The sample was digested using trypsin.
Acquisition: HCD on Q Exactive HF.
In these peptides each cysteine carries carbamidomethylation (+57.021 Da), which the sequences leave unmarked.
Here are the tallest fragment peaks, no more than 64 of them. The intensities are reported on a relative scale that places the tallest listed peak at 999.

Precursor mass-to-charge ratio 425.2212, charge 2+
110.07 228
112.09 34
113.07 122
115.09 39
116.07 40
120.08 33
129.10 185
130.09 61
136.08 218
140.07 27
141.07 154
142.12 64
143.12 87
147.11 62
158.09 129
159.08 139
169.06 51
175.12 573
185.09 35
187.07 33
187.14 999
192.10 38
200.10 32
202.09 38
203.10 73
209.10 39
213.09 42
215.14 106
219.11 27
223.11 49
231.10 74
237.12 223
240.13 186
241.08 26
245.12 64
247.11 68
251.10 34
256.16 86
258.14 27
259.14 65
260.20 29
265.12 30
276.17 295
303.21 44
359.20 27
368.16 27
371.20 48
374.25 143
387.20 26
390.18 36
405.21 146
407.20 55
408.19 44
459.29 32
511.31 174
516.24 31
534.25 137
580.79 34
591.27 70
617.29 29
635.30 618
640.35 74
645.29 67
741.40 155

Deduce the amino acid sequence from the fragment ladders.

A neutral mass of 848.428 Da follows from the precursor at m/z 425.2212 with charge 2+.

y series, reading in from the C-terminus, initial value water plus a proton (19.018):
y1 175.12: +156.10 = R
y2 276.17: +101.05 = T
y3 405.21: +129.04 = E
y4 534.25: +129.04 = E
y5 635.30: +101.05 = T
Delta (MH+ - last y): 214.14 = a gap that could be L/I + T

From these steps alone: [214.14 Da]TEETR.

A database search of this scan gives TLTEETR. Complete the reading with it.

The gap of 214.14 is TL, calculated 214.132.
Calculated mass 848.424 Da; observed 848.428 Da.

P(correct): 0.99
Marked peaks: 112.09 -> imm. R-NH3; 158.09 -> y(1)-NH3; 175.12 -> y(1); 187.14 -> a(2); 203.10 -> internal TE-CO; 213.09 -> internal TE-H2O; 215.14 -> b(2); 231.10 -> internal TE; 259.14 -> y(2)-NH3; 276.17 -> y(2); 387.20 -> y(3)-H2O; 405.21 -> y(3); 516.24 -> y(4)-H2O; 534.25 -> y(4); 617.29 -> y(5)-H2O; 635.30 -> y(5)